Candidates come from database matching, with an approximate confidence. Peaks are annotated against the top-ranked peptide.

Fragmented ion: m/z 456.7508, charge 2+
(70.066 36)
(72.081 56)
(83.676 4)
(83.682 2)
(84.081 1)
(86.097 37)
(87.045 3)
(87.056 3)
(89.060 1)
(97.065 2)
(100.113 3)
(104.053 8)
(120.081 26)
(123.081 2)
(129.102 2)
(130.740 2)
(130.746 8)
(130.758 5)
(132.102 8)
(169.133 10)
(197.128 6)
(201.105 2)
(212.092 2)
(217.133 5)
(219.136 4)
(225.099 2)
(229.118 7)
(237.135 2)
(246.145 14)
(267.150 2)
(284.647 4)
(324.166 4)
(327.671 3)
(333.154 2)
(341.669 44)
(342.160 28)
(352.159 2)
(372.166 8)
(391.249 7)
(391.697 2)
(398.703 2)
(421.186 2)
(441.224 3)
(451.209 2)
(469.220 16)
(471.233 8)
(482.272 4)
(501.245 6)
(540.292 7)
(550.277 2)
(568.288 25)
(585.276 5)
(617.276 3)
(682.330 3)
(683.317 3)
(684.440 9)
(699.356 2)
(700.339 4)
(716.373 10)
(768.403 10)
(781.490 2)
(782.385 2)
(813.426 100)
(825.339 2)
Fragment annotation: imm. P (70.066); imm. V (72.081); imm. L/I (86.097); imm. N (87.056); imm. F (120.081); y1 (132.102); a2 (169.133); b2 (197.128); int(SH) (225.099); y2-17 (229.118); int(HV) (237.135); y2 (246.145); b5^2 (284.647); int(SHV) (324.166); int(FSH) (372.166); y7-17^2 (398.703); int(PFSH) (469.220); int(FSHV) (471.233); y4 (482.272); a5 (540.292); b5-18 (550.277); b5 (568.288); int(PFSHVN) (682.330); y6 (716.373); y7 (813.426)
Suggested sequence: VPFSHVNI
Probability: 99%
Modified residues: none | Molecular formula: C43H65N11O11 | Calculated mass: 911.4865 Da | Mass error: +0.6 ppm | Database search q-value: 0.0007 | Organism: Homo sapiens | Stretches of unproven order: F3-S4

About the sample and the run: Source species: Homo sapiens. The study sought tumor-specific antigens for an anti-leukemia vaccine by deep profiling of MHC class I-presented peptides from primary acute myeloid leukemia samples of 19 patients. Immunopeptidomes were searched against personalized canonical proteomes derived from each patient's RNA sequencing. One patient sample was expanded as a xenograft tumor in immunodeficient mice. Recorded for this sample: material: leukemic blasts; clinical group: acute myeloid leukemia; extract: MHC class I peptides. These are peptides measured without any protease digest. MS/MS acquired on Q Exactive HF.